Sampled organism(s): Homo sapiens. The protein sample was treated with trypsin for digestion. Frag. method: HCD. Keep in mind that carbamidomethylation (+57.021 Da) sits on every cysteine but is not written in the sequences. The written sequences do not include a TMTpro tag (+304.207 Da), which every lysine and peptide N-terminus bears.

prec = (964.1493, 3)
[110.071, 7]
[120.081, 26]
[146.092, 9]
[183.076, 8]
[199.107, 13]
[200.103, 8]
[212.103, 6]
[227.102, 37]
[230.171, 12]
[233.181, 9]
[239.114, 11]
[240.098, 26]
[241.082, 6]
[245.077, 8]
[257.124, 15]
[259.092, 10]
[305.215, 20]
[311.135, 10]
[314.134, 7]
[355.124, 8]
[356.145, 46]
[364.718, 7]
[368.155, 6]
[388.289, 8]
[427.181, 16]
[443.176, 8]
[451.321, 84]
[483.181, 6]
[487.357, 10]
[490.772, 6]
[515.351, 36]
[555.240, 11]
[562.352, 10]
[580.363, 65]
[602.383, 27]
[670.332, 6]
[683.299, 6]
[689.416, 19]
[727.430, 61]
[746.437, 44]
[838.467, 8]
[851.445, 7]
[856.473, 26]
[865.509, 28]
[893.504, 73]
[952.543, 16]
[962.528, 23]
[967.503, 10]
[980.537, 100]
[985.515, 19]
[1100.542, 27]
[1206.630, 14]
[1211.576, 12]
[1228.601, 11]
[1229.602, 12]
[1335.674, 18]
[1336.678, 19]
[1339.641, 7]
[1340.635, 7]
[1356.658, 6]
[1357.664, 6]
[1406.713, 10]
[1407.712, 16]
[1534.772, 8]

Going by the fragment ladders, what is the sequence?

Precursor: m/z 964.1493; charge: 3+; neutral mass: 2889.426 Da.

y ladder (C-terminus first), start = water + proton (19.018):
y1 451.321: +432.303 = K(+304.21)
y2 580.363: +129.042 = E
y3 727.430: +147.067 = F
y4 856.473: +129.043 = E
y5 985.515: +129.042 = E
y6 1100.542: +115.027 = D
y7 1228.601: +128.059 = Q
y8 1356.658: +128.057 = Q
Step from the final y ion to the whole peptide (MH+): 1533.78 = a stretch that the mass alone does not identify

b ladder, read from the N-terminal end, beginning with a proton (1.007):
b2 515.351: +514.344 = tentatively L/I + P, after taking off the terminal +304.21, order unknown
b3 602.383: +87.032 = S
b4 689.416: +87.033 = S
b5 746.437: +57.021 = G
b6 893.504: +147.067 = F
b7 980.537: +87.033 = S
b9 1206.630: +226.093 = tentatively E + P, order unknown
b10 1335.674: +129.044 = E
b11 1406.713: +71.039 = A
b12 1534.772: +128.059 = Q

That gives [gap 514.344]SSGFS[gap 226.093]EAQQQDEEFEK; these steps do not settle the rest.

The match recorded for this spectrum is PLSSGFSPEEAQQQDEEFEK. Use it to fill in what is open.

Gap 514.344 -> [+304.2071]-PL (514.344)
Gap 226.093 -> PE (226.095)
Peptide mass: 2889.417 Da (calculated).

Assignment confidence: near certain, 99%
Peak identities: b7 = 980.537, y1 = 451.321, b6 = 893.504, y2 = 580.363, y3 = 727.430, int. PEE = 356.145, b5 = 746.437, int. PE = 227.102, b2 = 515.351, a6 = 865.509, b3 = 602.383, y6 = 1100.542, imm(F) = 120.081, y4 = 856.473, b7-H2O = 962.528, tag ion = 305.215, y5 = 985.515, b4 = 689.416, b10 isotope = 1336.678, b10 = 1335.674, int. PEEA = 427.181, a7 = 952.543, b11 isotope = 1407.712, int. QQ = 257.124, b9 = 1206.630, int. PE-CO = 199.107, y7-NH3 = 1211.576, y7 isotope = 1229.602, y7 = 1228.601, int. PEEAQ = 555.240, b11 = 1406.713, y2-H2O = 562.352, a2 = 487.357, y5-H2O = 967.503, int. EE = 259.092, int. AQ = 200.103, int. SPEE = 443.176, int. DE = 245.077, y4-H2O = 838.467, b12 = 1534.772, y8-NH3 isotope = 1340.635, int. SPE = 314.134, y8-NH3 = 1339.641, int. EE-H2O = 241.082, y8 isotope = 1357.664, y8 = 1356.658, int. PEEAQQ = 683.299